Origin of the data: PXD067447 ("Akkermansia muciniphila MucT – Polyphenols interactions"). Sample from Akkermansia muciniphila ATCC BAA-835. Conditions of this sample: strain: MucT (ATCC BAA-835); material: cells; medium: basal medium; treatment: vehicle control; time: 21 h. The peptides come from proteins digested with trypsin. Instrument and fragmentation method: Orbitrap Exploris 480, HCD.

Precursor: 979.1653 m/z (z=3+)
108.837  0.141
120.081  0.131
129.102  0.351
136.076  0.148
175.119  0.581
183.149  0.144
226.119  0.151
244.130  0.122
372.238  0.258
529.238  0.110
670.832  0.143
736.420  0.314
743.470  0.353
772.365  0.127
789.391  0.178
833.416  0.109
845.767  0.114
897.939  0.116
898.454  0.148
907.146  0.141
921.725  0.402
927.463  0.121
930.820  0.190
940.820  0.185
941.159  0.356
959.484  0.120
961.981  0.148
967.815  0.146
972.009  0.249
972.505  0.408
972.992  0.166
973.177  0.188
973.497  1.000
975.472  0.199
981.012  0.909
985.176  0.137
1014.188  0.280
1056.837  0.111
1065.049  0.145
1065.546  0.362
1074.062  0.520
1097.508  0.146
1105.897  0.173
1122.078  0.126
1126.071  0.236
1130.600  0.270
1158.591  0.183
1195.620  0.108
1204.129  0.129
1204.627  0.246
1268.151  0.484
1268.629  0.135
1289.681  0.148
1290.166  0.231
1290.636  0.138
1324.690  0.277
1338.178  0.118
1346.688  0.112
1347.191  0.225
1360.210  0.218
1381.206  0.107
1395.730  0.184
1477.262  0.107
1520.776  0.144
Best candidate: DKNGNFIWPGYGDNMRVLDWILRR
P(correct): 90%
Molecular formula: C133H199N39O35S
Monoisotopic mass: 2934.4712 Da
Precursor error: +1.0 ppm
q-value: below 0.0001
Protein's organism: Akkermansia muciniphila
Order taken from the database: G4-N5, P9-D13, N14-D19, W20-R23
Peak labels: {"175.119": "y1", "743.470": "y5", "372.238": "y5++", "736.420": "y11++", "981.012": "y16++", "1074.062": "y17++", "1130.600": "y18++", "1204.129": "y19++", "1289.681": "y21++", "1346.688": "y22++", "940.820": "y23+++", "244.130": "b2", "529.238": "b5", "789.391": "b7", "975.472": "b8", "1381.206": "b23++", "972.009": "y16-H2O++", "972.505": "y16-NH3++", "1065.049": "y17-H2O++", "1065.546": "y17-NH3++", "1122.078": "y18-NH3++", "1195.620": "y19-NH3++", "1338.178": "y22-NH3++", "226.119": "b2-H2O", "772.365": "b7-NH3", "973.177": "precursor-H2O+++", "973.497": "precursor-NH3+++", "120.081": "imm. F", "136.076": "imm. Y", "941.159": "y23+++ iso1", "1204.627": "y19++ iso1", "1347.191": "y22++ iso1"}